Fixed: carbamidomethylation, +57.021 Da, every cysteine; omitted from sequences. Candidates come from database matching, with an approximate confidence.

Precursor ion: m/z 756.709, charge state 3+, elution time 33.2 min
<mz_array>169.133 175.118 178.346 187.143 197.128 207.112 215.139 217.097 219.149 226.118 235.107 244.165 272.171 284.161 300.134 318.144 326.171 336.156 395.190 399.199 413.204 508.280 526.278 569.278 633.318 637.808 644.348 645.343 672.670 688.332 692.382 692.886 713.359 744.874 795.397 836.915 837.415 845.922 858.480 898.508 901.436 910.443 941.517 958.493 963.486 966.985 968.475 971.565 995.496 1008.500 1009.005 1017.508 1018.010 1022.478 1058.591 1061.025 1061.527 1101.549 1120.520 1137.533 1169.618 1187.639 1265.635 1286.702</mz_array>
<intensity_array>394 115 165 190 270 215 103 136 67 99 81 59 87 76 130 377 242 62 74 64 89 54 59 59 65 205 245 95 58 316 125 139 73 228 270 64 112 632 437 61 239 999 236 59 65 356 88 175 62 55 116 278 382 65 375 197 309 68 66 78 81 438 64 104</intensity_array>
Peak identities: [(175.118, "y1"), (272.171, "y2"), (963.486, "y8"), (569.278, "y10++"), (637.808, "y11++"), (688.332, "y12++"), (744.874, "y13++"), (795.397, "y14++"), (845.922, "y15++"), (910.443, "y16++"), (966.985, "y17++"), (1017.508, "y18++"), (1061.025, "y19++"), (235.107, "b2"), (336.156, "b3"), (1120.520, "y10-NH3"), (836.915, "y15-H2O++"), (837.415, "y15-NH3++"), (901.436, "y16-H2O++"), (1008.500, "y18-H2O++"), (1009.005, "y18-NH3++"), (217.097, "b2-H2O"), (318.144, "b3-H2O"), (207.112, "a2"), (187.143, "internal TI-CO"), (197.128, "internal TI-H2O"), (215.139, "internal TI"), (1018.010, "y18++ 13C"), (1061.527, "y19++ 13C")]
Hits:
1) FSTIETTLTHSSPMSYGRPR | very high
Calculated mass: 2267.1005 Da | Cleavages seen: 13 of 19 | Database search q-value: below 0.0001 | Protein: 12S seed storage protein CRB (CRB, P15456) | Protein's organism: Arabidopsis thaliana | Observed mass: 2267.105 Da

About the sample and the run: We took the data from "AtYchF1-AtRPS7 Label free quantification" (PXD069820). Sample species: Arabidopsis thaliana. Sample conditions: material: whole seedlings; time: 11 days old. Digestion of the proteins employed trypsin. Which instrument and fragmentation? Orbitrap Fusion Lumos and HCD.